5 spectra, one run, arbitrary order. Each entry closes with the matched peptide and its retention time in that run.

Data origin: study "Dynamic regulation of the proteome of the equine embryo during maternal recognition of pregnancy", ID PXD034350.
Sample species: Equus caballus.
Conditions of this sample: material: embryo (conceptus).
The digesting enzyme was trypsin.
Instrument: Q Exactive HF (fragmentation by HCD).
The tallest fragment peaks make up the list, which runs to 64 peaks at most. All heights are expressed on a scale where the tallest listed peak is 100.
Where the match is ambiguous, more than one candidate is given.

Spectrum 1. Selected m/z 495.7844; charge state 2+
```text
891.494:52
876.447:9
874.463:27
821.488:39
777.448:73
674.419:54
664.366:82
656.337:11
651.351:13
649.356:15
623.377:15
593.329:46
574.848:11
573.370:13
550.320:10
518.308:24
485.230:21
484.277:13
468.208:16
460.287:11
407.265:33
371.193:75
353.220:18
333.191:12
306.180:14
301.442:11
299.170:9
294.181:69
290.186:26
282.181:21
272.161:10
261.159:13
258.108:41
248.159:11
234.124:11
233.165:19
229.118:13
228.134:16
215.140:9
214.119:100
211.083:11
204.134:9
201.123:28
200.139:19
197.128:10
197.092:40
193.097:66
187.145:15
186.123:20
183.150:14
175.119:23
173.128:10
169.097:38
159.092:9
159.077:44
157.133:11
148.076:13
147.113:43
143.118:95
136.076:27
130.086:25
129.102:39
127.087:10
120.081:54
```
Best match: VNLAE(+57.02)LFK
ID confidence: 90%
Other contenders: none
What each peak is: 120.08 -> imm(F), 129.10 -> y1-H2O, 130.09 -> y1-NH3, 147.11 -> y1, 186.12 -> a2, 197.09 -> b2-NH3, 214.12 -> b2, 294.18 -> y2, 299.17 -> int. NLA, 371.19 -> int. LAE(+57.02), 407.27 -> y3, 484.28 -> int. LAE(+57.02)L, 593.33 -> y4, 664.37 -> y5, 777.45 -> y6, 874.46 -> y7-NH3, 891.49 -> y7
Eluted at 39.2 min

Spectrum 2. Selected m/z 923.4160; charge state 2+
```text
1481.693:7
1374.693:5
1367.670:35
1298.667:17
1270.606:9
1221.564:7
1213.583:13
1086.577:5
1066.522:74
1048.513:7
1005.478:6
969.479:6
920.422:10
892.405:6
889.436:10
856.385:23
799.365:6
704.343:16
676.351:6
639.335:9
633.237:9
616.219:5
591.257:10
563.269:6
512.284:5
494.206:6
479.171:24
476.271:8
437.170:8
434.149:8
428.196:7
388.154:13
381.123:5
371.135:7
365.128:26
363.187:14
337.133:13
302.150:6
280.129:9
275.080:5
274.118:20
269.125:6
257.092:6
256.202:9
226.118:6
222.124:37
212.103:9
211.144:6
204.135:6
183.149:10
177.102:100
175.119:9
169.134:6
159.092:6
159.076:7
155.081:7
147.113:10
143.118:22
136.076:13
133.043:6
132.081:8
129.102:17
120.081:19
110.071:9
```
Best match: (+57.02)-FC(+57.02)NPGFPIGC(+57.02)YITDK
ID confidence: 85%
Other contenders: none
What each peak is: 120.08 -> imm(F), 129.10 -> y1-H2O, 133.04 -> imm(C(cam)), 136.08 -> imm(Y), 147.11 -> y1, 155.08 -> int. PG, 177.10 -> a1, 183.15 -> int. PI-CO, 211.14 -> int. PI, 212.10 -> int. NP, 269.13 -> int. NPG, 275.08 -> int. C(+57.02)N, 302.15 -> int. PGF, 337.13 -> a2, 363.19 -> y3, 365.13 -> b2, 381.12 -> int. GC(+57.02)Y, 428.20 -> int. PIGC(+57.02), 476.27 -> y4, 479.17 -> b3, 494.21 -> int. IGC(+57.02)Y, 512.28 -> int. PGFPI, 591.26 -> int. PIGC(+57.02)Y, 616.22 -> b5-NH3, 633.24 -> b5, 639.34 -> y5, 704.34 -> int. PIGC(+57.02)YI, 799.37 -> y6, 856.39 -> y7, 969.48 -> y8, 1048.51 -> y9-H2O, 1066.52 -> y9, 1213.58 -> y10, 1270.61 -> y11, 1367.67 -> y12
Eluted at 41.9 min

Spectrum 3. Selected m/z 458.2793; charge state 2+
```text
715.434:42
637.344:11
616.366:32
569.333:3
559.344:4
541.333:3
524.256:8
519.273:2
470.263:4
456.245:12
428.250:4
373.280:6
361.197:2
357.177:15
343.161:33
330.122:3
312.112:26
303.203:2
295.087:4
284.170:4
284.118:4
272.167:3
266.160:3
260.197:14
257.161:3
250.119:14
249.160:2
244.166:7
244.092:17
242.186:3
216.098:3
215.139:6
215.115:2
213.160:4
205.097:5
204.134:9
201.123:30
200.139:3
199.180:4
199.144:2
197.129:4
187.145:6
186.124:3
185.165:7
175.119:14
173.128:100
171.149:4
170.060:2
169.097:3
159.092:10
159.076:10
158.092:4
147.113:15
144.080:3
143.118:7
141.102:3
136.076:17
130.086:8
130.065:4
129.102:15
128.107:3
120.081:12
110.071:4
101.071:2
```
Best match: SLVGE(+57.02)IIK
ID confidence: 90%
Other contenders: none
What each peak is: 129.10 -> y1-H2O, 130.09 -> y1-NH3, 147.11 -> y1, 173.13 -> a2, 185.17 -> int. LV-CO, 201.12 -> b2, 213.16 -> int. LV, 216.10 -> int. GE(+57.02)-CO, 242.19 -> y2-H2O, 244.09 -> int. GE(+57.02), 260.20 -> y2, 343.16 -> int. VGE(+57.02), 357.18 -> int. GE(+57.02)I, 373.28 -> y3, 456.25 -> int. LVGE(+57.02), 470.26 -> int. GE(+57.02)II, 541.33 -> y4-H2O, 559.34 -> y4, 616.37 -> y5, 715.43 -> y6
Eluted at 34.0 min

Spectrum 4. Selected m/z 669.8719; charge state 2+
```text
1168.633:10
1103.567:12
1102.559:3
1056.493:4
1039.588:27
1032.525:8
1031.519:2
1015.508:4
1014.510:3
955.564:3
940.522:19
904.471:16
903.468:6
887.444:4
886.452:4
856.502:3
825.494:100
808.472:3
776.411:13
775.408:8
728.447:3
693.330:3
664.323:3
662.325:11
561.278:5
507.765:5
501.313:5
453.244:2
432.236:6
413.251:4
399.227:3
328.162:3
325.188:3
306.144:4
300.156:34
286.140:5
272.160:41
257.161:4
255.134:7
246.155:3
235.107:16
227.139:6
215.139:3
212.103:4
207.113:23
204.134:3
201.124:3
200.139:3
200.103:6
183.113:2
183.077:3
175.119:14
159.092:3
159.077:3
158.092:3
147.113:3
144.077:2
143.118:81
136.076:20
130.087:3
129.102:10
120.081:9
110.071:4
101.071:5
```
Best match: (+57.02)-LEVDPNIQVVR
ID confidence: 85%
Other contenders: none
What each peak is: 101.07 -> imm(Q), 143.12 -> a1, 158.09 -> y1-NH3, 175.12 -> y1, 212.10 -> int. PN, 257.16 -> y2-NH3, 272.16 -> a2, 300.16 -> b2, 325.19 -> int. PNI, 399.23 -> b3, 413.25 -> y7++, 453.24 -> int. PNIQ, 501.31 -> y4, 728.45 -> y6, 808.47 -> y7-NH3, 825.49 -> y7, 940.52 -> y8, 1039.59 -> y9, 1168.63 -> y10
Eluted at 34.7 min

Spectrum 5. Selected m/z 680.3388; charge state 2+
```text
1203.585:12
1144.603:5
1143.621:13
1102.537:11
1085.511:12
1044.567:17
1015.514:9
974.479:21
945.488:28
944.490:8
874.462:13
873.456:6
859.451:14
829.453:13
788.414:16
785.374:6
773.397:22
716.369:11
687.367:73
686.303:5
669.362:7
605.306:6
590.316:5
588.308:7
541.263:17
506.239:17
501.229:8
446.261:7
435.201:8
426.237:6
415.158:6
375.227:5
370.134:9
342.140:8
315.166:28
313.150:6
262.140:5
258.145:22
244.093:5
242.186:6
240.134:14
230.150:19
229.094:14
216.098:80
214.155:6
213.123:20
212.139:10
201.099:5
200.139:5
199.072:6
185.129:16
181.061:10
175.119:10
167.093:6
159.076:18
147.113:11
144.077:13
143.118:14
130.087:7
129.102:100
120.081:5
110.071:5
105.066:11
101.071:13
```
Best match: (+57.02)-VTQDATPGSALDK
ID confidence: 85%
Other contenders: none
What each peak is: 101.07 -> imm(Q), 129.10 -> a1, 130.09 -> y1-NH3, 147.11 -> y1, 159.08 -> int. SA, 185.13 -> int. AL, 216.10 -> int. GSA, 230.15 -> a2, 240.13 -> b2-H2O, 244.09 -> int. QD, 258.15 -> b2, 262.14 -> y2, 313.15 -> int. PGSA, 375.23 -> y3, 426.24 -> int. PGSAL, 446.26 -> y4, 501.23 -> b4, 541.26 -> int. PGSALD, 590.32 -> y6, 669.36 -> y7-H2O, 687.37 -> y7, 788.41 -> y8, 859.45 -> y9, 974.48 -> y10, 1085.51 -> y11-NH3, 1102.54 -> y11, 1203.59 -> y12
Eluted at 27.0 min